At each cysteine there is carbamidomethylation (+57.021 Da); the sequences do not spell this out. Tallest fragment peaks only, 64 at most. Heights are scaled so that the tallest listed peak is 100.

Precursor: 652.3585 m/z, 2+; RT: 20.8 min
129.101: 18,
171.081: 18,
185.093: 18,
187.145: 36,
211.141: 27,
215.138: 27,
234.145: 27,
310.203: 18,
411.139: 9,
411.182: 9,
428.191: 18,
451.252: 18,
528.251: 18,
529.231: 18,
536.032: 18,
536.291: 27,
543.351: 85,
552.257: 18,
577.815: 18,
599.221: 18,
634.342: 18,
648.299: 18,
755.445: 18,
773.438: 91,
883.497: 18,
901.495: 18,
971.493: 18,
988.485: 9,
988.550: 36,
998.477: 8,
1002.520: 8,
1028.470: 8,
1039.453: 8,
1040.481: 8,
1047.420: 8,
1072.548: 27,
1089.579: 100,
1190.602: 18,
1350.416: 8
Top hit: LTTSQTEPLVSK (prob. 99%)
PTMs: none
Monoisotopic mass: 1302.7031 Da
Mass error: -0.5 ppm
Explained intensity: 56%
Backbone bonds with an ion: 6 of 11
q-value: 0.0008
Protein match: Glutelin type-A 2-like (LOC101488538, A0A1S3EA35)
Location: 158-169
Species: Cicer arietinum
Order not shown by the fragments: L1-T2, T3-S4, T6-E7, P8-L9, S11-K12
Explained peaks: y1-H2O = 129.10 | a2 = 187.15 | b2 = 215.14 | y2 = 234.15 | y8++ = 451.25 | y10-H2O++ = 536.29 | y5 = 543.35 | y7 = 773.44 | y8-H2O = 883.50 | y8 = 901.50 | b9 = 971.49 | y10-NH3 = 1072.55 | y10 = 1089.58

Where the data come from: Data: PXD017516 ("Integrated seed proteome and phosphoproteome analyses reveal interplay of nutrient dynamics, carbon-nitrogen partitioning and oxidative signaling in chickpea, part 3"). Source organism: Cicer arietinum. The proteins underwent trypsin digestion. The spectra were recorded on TripleTOF 6600.